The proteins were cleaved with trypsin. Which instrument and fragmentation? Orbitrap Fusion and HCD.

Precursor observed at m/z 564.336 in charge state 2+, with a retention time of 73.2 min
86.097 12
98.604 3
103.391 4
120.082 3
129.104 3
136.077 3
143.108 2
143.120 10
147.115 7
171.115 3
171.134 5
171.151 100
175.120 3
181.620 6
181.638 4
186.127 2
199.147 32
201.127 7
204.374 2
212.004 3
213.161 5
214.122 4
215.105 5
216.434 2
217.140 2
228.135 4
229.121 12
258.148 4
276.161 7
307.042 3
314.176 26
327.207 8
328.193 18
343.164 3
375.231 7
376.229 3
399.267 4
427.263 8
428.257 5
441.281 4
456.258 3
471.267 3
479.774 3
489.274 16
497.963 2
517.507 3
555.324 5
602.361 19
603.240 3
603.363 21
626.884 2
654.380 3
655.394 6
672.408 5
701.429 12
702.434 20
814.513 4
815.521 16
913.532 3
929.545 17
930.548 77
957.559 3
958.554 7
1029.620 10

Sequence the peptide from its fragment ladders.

The precursor at m/z 564.336 with charge 2+ has a neutral mass of 1126.657 Da.

The y series is read from the C-terminus and starts from water plus a proton (19.018):
y1 147.115: +128.097 = K
y2 276.161: +129.046 = E
y3 375.231: +99.070 = V
y4 489.274: +114.043 = N
y5 602.361: +113.087 = L/I
y6 701.429: +99.068 = V
y7 814.513: +113.084 = L/I
y8 929.545: +115.032 = D
Interval from the last y ion to the full peptide (MH+): 198.12 = a gap consistent with P + T, or V + V

Reading from the N-terminal end, the b series starts at a proton (1.007):
b2 199.147: +198.140 = perhaps V + V
b3 314.176: +115.029 = D
b4 427.263: +113.087 = L/I

Putting the steps together: <gap 198.140>DLVLNVEK. This is not a full sequence. Each L may be isoleucine.

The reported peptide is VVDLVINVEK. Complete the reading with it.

198.140: VV, 198.137 by calculation
Calculated mass 1126.660 Da; observed 1126.657 Da.

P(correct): 99%
Peaks accounted for: 147.115: y1 | 276.161: y2 | 375.231: y3 | 489.274: y4 | 602.361: y5 | 701.429: y6 | 814.513: y7 | 929.545: y8 | 199.147: b2 | 314.176: b3 | 427.263: b4 | 129.104: y1-H2O | 258.148: y2-H2O | 471.267: y4-H2O | 171.151: a2 | 399.267: a4 | 186.127: internal NV-CO | 201.127: internal DL-CO | 213.161: internal LV | 214.122: internal NV | 215.105: internal VD | 229.121: internal DL | 327.207: internal VIN | 328.193: internal VDL | 343.164: internal NVE | 441.281: internal DLVI | 86.097: Imm-L/I